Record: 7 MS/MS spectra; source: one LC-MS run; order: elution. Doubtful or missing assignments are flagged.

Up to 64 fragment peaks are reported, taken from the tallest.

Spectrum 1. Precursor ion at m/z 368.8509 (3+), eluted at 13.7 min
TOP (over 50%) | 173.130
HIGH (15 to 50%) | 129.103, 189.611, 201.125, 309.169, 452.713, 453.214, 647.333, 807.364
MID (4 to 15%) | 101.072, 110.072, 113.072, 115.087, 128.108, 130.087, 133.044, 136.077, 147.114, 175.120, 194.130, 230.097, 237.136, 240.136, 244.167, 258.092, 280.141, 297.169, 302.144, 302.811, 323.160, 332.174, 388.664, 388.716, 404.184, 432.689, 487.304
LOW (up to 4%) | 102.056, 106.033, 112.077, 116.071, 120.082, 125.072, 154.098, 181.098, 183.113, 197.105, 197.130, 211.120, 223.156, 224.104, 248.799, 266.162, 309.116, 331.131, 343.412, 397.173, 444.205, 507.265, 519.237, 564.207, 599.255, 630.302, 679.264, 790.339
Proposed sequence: TVPC(cam)C(cam)SRPK
Estimated probability: 99%
Modifications: carbamidomethylation on C4 and carbamidomethylation on C5 | Elemental formula: C44H77N15O14S2 | Calculated mass: 1103.5216 Da | Precursor mass error: +8.4 ppm | Measured neutral mass: 1103.531 Da
Ions assigned: 147.114 y1+ +K | 244.167 y2+ +P | 487.304 y4+ +SR | 647.333 y5+ +C(cam) | 807.364 y6+ +C(cam) | 404.184 y6++ | 452.713 y7++ +P | 302.144 y7+++ | 201.125 b2+ +TV | 129.103 y1-H2O+ | 130.087 y1-NH3+ | 630.302 y5-NH3+ | 790.339 y6-NH3+ | 183.113 b2-H2O+ | 173.130 a2+ | 197.130 internal-VP | 230.097 internal-PC(cam)-CO | 258.092 internal-PC(cam) | 564.207 internal-C(cam)C(cam)SR | 133.044 imm C(cam) | 453.214 y7++ isotope

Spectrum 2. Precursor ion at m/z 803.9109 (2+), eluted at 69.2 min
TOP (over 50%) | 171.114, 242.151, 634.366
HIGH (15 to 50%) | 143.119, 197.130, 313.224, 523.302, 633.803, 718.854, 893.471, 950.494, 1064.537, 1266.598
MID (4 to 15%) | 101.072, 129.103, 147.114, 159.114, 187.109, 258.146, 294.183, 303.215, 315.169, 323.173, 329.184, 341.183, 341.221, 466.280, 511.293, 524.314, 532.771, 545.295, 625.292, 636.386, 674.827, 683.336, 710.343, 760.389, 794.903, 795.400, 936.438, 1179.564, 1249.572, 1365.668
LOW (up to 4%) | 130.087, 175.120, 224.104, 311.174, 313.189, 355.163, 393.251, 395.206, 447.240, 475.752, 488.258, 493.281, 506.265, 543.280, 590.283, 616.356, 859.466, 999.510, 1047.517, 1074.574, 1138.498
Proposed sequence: GLAVSDNGPC(cam)LGYRK
Estimated probability: 99%
Modifications: carbamidomethylation on C10 | Elemental formula: C68H111N21O22S | Calculated mass: 1605.7933 Da | Precursor mass error: +8.7 ppm | Measured neutral mass: 1605.807 Da
Ions assigned: 147.114 y1+ +K | 303.215 y2+ +R | 466.280 y3+ +Y | 523.302 y4+ +G | 636.386 y5+ +L | 893.471 y7+ +PC(cam) | 447.240 y7++ | 950.494 y8+ +G | 475.752 y8++ | 1064.537 y9+ +N | 532.771 y9++ | 1179.564 y10+ +D | 590.283 y10++ | 1266.598 y11+ +S | 633.803 y11++ | 1365.668 y12+ +V | 683.336 y12++ | 718.854 y13++ +A | 171.114 b2+ +GL | 242.151 b3+ +A | 341.221 b4+ +V | 543.280 b6+ +SD | 129.103 y1-H2O+ | 130.087 y1-NH3+ | 1047.517 y9-NH3+ | 1249.572 y11-NH3+ | 625.292 y11-NH3++ | 674.827 y12-NH3++ | 710.343 y13-NH3++ | 143.119 a2+ | 313.224 a4+ | 794.903 p-H2O++ | 795.400 p-NH3++ | 159.114 internal-VS-CO | 187.109 internal-VS | 258.146 internal-AVS

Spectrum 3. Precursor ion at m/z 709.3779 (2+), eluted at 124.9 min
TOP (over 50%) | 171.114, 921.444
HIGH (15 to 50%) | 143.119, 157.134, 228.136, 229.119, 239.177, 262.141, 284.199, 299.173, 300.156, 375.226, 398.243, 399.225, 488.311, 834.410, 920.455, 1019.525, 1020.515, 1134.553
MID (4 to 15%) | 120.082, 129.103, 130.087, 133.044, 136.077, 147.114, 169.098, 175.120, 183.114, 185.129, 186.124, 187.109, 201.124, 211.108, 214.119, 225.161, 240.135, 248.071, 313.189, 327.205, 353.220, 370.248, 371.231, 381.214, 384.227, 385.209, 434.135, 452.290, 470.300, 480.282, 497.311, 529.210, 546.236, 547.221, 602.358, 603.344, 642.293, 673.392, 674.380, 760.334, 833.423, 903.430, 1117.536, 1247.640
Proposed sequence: VALNVSC(cam)AN(deam)LLDK
Estimated probability: 95%
Other possibilities: VALN(deam)VSC(cam)ANLLDK (5%)
Modifications: carbamidomethylation on C7 and deamidation on N9 | Elemental formula: C60H104N16O21S | Calculated mass: 1416.7283 Da | Precursor mass error: +9.1 ppm | Measured neutral mass: 1416.741 Da
Ions assigned (top candidate): 147.114 y1+ +K | 262.141 y2+ +D | 375.226 y3+ +L | 488.311 y4+ +L | 603.344 y5+ +N(deam) | 674.380 y6+ +A | 834.410 y7+ +C(cam) | 921.444 y8+ +S | 1020.515 y9+ +V | 1134.553 y10+ +N | 1247.640 y11+ +L | 171.114 b2+ +VA | 284.199 b3+ +L | 398.243 b4+ +N | 497.311 b5+ +V | 129.103 y1-H2O+ | 130.087 y1-NH3+ | 470.300 y4-H2O+ | 903.430 y8-H2O+ | 1117.536 y10-NH3+ | 381.214 b4-NH3+ | 480.282 b5-NH3+ | 143.119 a2+ | 370.248 a4+ | 157.134 internal-AL-CO | 169.098 internal-VS-H2O | 185.129 internal-AL | 186.124 internal-NV-CO | 187.109 internal-VS | 201.124 internal-N(deam)L-CO | 214.119 internal-NV | 228.136 internal-LN | 229.119 internal-N(deam)L | 248.071 internal-SC(cam) | 299.173 internal-ALN | 300.156 internal-AN(deam)L | 327.205 internal-LNV | 434.135 internal-SC(cam)AN(deam) | 133.044 imm C(cam)

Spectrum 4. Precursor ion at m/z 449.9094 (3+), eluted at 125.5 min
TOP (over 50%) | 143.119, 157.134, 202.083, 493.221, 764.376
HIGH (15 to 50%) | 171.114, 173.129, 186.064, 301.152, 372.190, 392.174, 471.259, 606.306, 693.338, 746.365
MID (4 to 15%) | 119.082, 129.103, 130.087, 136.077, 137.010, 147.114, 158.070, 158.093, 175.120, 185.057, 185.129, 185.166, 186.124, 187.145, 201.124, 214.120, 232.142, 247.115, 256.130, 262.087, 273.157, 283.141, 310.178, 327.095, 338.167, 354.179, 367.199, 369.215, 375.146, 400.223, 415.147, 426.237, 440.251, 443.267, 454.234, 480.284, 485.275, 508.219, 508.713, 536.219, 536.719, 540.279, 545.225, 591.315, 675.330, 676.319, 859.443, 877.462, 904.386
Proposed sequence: AVSNVIASLTC(cam)GR
Estimated probability: 99%
Modifications: carbamidomethylation on C11 | Elemental formula: C55H98N18O19S | Calculated mass: 1346.6976 Da | Precursor mass error: +6.5 ppm | Measured neutral mass: 1346.706 Da
Ions assigned: 175.120 y1+ +R | 232.142 y2+ +G | 392.174 y3+ +C(cam) | 493.221 y4+ +T | 247.115 y4++ | 606.306 y5+ +L | 693.338 y6+ +S | 764.376 y7+ +A | 877.462 y8+ +I | 171.114 b2+ +AV | 372.190 b4+ +SN | 471.259 b5+ +V | 158.093 y1-NH3+ | 375.146 y3-NH3+ | 675.330 y6-H2O+ | 676.319 y6-NH3+ | 338.167 y6-H2O++ | 746.365 y7-H2O+ | 859.443 y8-H2O+ | 354.179 b4-H2O+ | 454.234 b5-NH3+ | 143.119 a2+ | 443.267 a5+ | 157.134 internal-IA-CO | 173.129 internal-SL-CO | 185.129 internal-IA | 186.124 internal-NV-CO | 201.124 internal-SL | 202.083 internal-SN | 214.120 internal-NV | 262.087 internal-TC(cam) | 283.141 internal-VSN-H2O | 301.152 internal-VSN | 400.223 internal-VSNV

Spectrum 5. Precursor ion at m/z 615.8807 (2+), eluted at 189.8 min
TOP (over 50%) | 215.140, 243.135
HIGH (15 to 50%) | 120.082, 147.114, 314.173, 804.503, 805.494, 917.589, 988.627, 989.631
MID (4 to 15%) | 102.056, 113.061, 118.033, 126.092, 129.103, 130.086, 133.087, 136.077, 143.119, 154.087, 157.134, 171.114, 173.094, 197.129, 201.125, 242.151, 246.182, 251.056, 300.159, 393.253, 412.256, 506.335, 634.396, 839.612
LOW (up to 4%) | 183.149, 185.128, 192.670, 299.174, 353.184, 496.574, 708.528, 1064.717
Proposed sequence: LQ(deam)ALGLQLFVK
Estimated probability: 99%
Modifications: deamidation on Q2 | Elemental formula: C59H99N13O15 | Calculated mass: 1229.7384 Da | Precursor mass error: +6.9 ppm | Measured neutral mass: 1229.747 Da
Ions assigned: 147.114 y1+ +K | 246.182 y2+ +V | 393.253 y3+ +F | 506.335 y4+ +L | 634.396 y5+ +Q | 804.503 y7+ +GL | 917.589 y8+ +L | 988.627 y9+ +A | 243.135 b2+ +LQ(deam) | 314.173 b3+ +A | 129.103 y1-H2O+ | 130.086 y1-NH3+ | 215.140 a2+ | 143.119 internal-LG-CO | 157.134 internal-AL-CO | 171.114 internal-LG | 185.128 internal-AL | 242.151 internal-LQ | 299.174 internal-GLQ | 412.256 internal-LGLQ | 120.082 imm F | 989.631 y9+ isotope

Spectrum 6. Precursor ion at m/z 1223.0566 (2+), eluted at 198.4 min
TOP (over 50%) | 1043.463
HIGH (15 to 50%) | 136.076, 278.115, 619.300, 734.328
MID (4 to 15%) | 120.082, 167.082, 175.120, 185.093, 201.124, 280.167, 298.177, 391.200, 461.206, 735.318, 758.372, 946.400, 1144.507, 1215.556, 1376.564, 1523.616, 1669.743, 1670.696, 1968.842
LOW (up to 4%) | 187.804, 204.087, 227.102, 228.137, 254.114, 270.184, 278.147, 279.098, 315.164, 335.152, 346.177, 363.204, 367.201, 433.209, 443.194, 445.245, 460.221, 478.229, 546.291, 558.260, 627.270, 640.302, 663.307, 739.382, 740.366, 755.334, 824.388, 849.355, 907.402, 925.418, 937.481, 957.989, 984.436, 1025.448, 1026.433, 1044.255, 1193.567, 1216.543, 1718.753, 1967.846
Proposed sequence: YNLSPSIFFC(cam)ATPPDDGNLC(cam)R picked at isotope +1
Estimated probability: 65%
Other possibilities: YN(deam)LSPSIFFC(cam)ATPPDDGNLC(cam)R (25%)
Measured neutral mass: 2444.099 Da (M+1 peak)
Ions assigned (top candidate): 175.120 y1+ +R | 335.152 y2+ +C(cam) | 619.300 y5+ +GNL | 734.328 y6+ +D | 849.355 y7+ +D | 946.400 y8+ +P | 1043.463 y9+ +P | 1144.507 y10+ +T | 1215.556 y11+ +A | 1669.743 y14+ +FFC(cam) | 278.115 b2+ +YN | 391.200 b3+ +L | 478.229 b4+ +S | 1025.448 y9-H2O+ | 1026.433 y9-NH3+ | 460.221 b4-H2O+ | 461.206 b4-NH3+ | 558.260 b5-NH3+ | 758.372 b7-NH3+ | 363.204 a3+ | 167.082 internal-SP-H2O | 185.093 internal-SP | 201.124 internal-LS | 228.137 internal-NL | 280.167 internal-LSP-H2O | 298.177 internal-LSP | 367.201 internal-ATPP | 445.245 internal-PSIF | 120.082 imm F | 136.076 imm Y

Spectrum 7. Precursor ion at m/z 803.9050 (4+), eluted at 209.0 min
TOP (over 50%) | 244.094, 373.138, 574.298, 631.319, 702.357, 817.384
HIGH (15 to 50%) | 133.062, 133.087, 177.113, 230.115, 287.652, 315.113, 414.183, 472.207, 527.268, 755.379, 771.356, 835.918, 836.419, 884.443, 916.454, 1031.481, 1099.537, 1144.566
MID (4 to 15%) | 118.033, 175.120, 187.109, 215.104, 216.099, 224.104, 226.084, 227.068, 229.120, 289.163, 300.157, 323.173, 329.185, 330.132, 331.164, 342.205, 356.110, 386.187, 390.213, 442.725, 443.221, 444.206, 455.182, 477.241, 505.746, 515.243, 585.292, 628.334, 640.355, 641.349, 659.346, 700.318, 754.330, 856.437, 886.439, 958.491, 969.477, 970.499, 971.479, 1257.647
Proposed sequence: NQ(deam)EVIDAISGAITQTPGC(cam)VLLDVDAGPSTNR
Estimated probability: 70%
Other possibilities: N(deam)QEVIDAISGAITQTPGC(cam)VLLDVDAGPSTNR (25%)
Measured neutral mass: 3211.591 Da
Ions assigned (top candidate): 175.120 y1+ +R | 289.163 y2+ +N | 390.213 y3+ +T | 477.241 y4+ +S | 574.298 y5+ +P | 287.652 y5++ | 631.319 y6+ +G | 702.357 y7+ +A | 817.384 y8+ +D | 916.454 y9+ +V | 1031.481 y10+ +D | 1144.566 y11+ +L | 1257.647 y12+ +L | 835.918 y16++ | 886.439 y17++ +T | 244.094 b2+ +NQ(deam) | 373.138 b3+ +E | 472.207 b4+ +V | 585.292 b5+ +I | 700.318 b6+ +D | 771.356 b7+ +A | 884.443 b8+ +I | 971.479 b9+ +S | 1099.537 b11+ +GA | 226.084 b2-H2O+ | 227.068 b2-NH3+ | 356.110 b3-NH3+ | 455.182 b4-NH3+ | 754.330 b7-NH3+ | 216.099 a2+ | 187.109 internal-DV-CO | 215.104 internal-DV | 229.120 internal-EV | 230.115 internal-TQ | 300.157 internal-IDA | 315.113 internal-PGC(cam) | 329.185 internal-AISG | 330.132 internal-DVD | 331.164 internal-TQT | 342.205 internal-EVI | 414.183 internal-PGC(cam)V | 527.268 internal-PGC(cam)VL | 640.355 internal-PGC(cam)VLL | 836.419 y16++ isotope

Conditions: The sample analysed here came from Homo sapiens. Recorded for this sample: method: Q Exactive, LC-MS/MS. Proteolytic enzyme: trypsin. Spectra were acquired by HCD fragmentation.